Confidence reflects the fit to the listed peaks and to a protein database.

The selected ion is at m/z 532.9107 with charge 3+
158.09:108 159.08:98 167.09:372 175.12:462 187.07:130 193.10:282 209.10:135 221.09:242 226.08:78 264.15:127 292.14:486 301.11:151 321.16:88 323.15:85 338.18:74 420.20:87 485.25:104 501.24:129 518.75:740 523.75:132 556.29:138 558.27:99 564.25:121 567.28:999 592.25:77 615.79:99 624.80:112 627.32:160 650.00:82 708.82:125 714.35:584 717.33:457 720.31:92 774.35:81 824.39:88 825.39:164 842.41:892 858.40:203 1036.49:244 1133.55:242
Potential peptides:
* YGENPH[+57.0215]QSAAFYR - 90%
Modifications: carbamidomethylation on H6
Chemical formula: C71H97N21O22
Calculated mass: 1595.7117 Da
Precursor error: -0.9 ppm
Matched intensity: 80%
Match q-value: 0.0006
Protein: Bifunctional purine biosynthesis protein PurH (purH, Q1LRB3)
Protein's organism: Cupriavidus metallidurans
Matched peaks: y9++ at 567.28; y7 at 842.41; y8++ at 518.75; y6 at 714.35; int. PH[+57.0215] at 292.14; y1 at 175.12; y12++ at 717.33; a2 at 193.10; y8 at 1036.49; b2 at 221.09; y9 at 1133.55; y7-NH3 at 825.39; y5 at 627.32; int. GEN at 301.11; y4 at 556.29; int. GE at 187.07; int. PH[+57.0215]-CO at 264.15; y12-NH3++ at 708.82; y1-NH3 at 158.09; y3 at 485.25; y9-H2O++ at 558.27; int. SA at 159.08; y2-NH3 at 321.16; int. PH[+57.0215]Q at 420.20; int. H[+57.0215]Q at 323.15; y2 at 338.18

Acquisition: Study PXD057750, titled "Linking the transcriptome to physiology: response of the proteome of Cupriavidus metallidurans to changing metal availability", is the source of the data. The sample analysed here came from Cupriavidus metallidurans CH34. Sample conditions: medium: Tris-buffered mineral salt medium with sodium gluconate. Enzyme: trypsin. Run on Orbitrap Exploris 480, fragmented with HCD.